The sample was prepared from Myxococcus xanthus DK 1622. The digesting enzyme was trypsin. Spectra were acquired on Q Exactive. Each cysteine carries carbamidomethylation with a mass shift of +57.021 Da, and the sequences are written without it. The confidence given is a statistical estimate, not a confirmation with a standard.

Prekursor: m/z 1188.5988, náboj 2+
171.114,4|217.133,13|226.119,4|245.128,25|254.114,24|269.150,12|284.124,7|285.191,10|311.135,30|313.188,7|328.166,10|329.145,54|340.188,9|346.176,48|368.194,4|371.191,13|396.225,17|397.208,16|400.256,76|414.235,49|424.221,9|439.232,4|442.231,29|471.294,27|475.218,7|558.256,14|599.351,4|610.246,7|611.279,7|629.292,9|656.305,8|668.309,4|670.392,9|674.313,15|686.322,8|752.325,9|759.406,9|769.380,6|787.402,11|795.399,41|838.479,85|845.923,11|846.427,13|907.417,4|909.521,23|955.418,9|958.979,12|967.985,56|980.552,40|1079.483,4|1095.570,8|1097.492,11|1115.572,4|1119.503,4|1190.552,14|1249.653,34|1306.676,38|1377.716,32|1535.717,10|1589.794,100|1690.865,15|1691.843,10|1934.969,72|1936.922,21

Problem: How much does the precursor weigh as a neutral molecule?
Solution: First m/z − 1.00728, then × 2: 2375.183 Da.

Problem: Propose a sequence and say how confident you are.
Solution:
1. EAAGIPFTPDAGPGDAAPAAQAPGVK: confident

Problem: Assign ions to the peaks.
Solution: 400.26 [y4]; 471.29 [y5]; 599.35 [y6]; 670.39 [y7]; 838.48 [y9]; 909.52 [y10]; 980.55 [y11]; 1095.57 [y12]; 1249.65 [y14]; 1306.68 [y15]; 1377.72 [y16]; 1589.79 [y18]; 795.40 [y18^2+]; 845.92 [y19^2+]; 1934.97 [y21]; 967.99 [y21^2+]; 329.15 [b4]; 442.23 [b5]; 787.40 [b8]; 285.19 [y3-18]; 958.98 [y21-18^2+]; 1115.57 [y25-17^2+]; 254.11 [b3-18]; 311.14 [b4-18]; 424.22 [b5-18]; 769.38 [b8-18]; 414.24 [a5]; 759.41 [a8]; 171.11 [internal-GI]; 217.13 [internal-PF-28]; 226.12 [internal-AGP]; 245.13 [internal-PF]; 284.12 [internal-PDA]; 313.19 [internal-AAGI]; 328.17 [internal-PFT-18]; 346.18 [internal-PFT]; 368.19 [internal-PAAQ]; 439.23 [internal-PAAQA]; 558.26 [internal-PFTPD]; 629.29 [internal-PFTPDA]; 846.43 [y19^2+ isotope]

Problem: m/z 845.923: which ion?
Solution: mz=845.923; ion=y19^2+; description=the last 19 residues (TPDAGPGDAAPAAQAPGVK), charge 2+